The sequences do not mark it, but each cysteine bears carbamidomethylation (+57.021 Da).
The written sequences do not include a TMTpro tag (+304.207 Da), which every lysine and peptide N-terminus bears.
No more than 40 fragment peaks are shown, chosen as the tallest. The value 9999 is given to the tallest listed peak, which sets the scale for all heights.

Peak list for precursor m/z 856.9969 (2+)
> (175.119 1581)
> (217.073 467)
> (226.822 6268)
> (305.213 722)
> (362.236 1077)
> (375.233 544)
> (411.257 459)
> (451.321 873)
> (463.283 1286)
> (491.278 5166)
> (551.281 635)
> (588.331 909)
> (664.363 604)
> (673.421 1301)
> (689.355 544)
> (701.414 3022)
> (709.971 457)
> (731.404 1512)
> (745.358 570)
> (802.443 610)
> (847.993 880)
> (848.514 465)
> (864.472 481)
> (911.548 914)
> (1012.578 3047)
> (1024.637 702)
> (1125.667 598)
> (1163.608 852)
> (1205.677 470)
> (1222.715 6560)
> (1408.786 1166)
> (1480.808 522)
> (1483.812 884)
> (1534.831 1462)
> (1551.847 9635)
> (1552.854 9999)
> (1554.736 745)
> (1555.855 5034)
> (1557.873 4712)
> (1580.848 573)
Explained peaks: y1 +R at 175.119, y6 at 689.355, y7 +L at 802.443, y9 +PL at 1012.578, y10 +L at 1125.667, y11 +P at 1222.715, b1 +G at 362.236, b2 +E at 491.278, b3 +P at 588.331, b4 +L at 701.414, b6 +PL at 911.548, b7 +L at 1024.637, y11-NH3 at 1205.677, a2 at 463.283, a4 at 673.421, precursor-H2O 2+ at 847.993, internal-PLLS at 411.257, tag ion at 305.213
Assignment: GEPLPLLSQVAER
Estimated confidence: very high
Close rivals: none in contention
Mods: only the fixed ones
Chemical formula: C70[13C]7H130N18[15N]2O23
Calculated monoisotopic mass: 1711.9793 Da
Mass error: -0.0 ppm
Precursor neutral mass: 1711.979 Da
Residues whose order the peaks leave open: P5-L6, S8-E12
Looks chimeric with: MDLFGDQVESLR, 2+, precursor 857.44. Ions: y3 at 375.233, b2 at 551.281, b3 at 664.363, y6 at 731.404, y10 at 1163.608

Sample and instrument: Proteins were digested with trypsin. Note that the instrument was Orbitrap Fusion Lumos.